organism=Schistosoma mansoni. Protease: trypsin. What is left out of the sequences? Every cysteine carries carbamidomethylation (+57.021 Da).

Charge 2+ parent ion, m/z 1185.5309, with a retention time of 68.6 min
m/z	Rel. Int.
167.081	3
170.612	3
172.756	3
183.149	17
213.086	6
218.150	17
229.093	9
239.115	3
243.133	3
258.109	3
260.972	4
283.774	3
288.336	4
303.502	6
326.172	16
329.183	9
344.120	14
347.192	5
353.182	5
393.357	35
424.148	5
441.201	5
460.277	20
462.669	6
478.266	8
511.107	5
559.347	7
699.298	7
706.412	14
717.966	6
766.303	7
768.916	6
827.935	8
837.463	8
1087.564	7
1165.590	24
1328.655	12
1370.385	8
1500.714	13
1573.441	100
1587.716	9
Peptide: NNDPIDNSGDYGEAAMFVIEAK
How sure: 99%
Mods: none
Elemental formula: C101H152N26O38S
Monoisotopic mass: 2369.0482 Da
Precursor mass error: -0.4 ppm
Share of listed intensity explained: 42%
Bond coverage: 11 of 21
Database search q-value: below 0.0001
Organism: Schistosoma mansoni
Observed mass: 2369.047 Da
Peak assignments: 218.150 -> y2, 229.093 -> b2, 258.109 -> internal GEA, 326.172 -> internal DPI, 329.183 -> y3-H2O, 344.120 -> b3, 347.192 -> y3, 424.148 -> b4-NH3, 441.201 -> internal DPID, 460.277 -> y4, 559.347 -> y5, 706.412 -> y6, 766.303 -> b7-NH3, 837.463 -> y7, 1165.590 -> y11, 1328.655 -> y12, 1500.714 -> y14